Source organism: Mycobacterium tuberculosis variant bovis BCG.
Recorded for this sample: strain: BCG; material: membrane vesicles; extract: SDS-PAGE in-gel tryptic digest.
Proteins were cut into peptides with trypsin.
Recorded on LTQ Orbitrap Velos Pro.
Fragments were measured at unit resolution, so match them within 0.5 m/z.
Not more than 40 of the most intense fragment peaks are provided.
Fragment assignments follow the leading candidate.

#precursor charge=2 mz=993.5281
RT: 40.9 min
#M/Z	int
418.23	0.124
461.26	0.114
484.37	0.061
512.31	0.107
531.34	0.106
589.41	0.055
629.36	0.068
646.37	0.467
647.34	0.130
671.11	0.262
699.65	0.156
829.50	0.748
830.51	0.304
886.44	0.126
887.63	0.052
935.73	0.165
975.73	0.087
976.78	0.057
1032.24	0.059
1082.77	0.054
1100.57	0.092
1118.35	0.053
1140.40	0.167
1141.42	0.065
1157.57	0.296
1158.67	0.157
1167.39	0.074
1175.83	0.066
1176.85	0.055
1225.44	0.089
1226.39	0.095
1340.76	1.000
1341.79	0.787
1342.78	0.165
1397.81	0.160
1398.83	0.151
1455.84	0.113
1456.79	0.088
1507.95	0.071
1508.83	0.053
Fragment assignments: 461.26 y3, 829.50 y7, 1340.76 y12, 671.11 y12²⁺, 1455.84 y13, 418.23 b3, 531.34 b4, 646.37 b5, 1157.57 b10, 629.36 b5-NH3, 1507.95 b14-H2O, 647.34 b5 iso1, 830.51 y7 iso1, 1158.67 b10 iso1, 1341.79 y12 iso1, 1456.79 y13 iso1
Rank 1: (+57.02)-VFNLDPPFGIPATVWQK (long shot)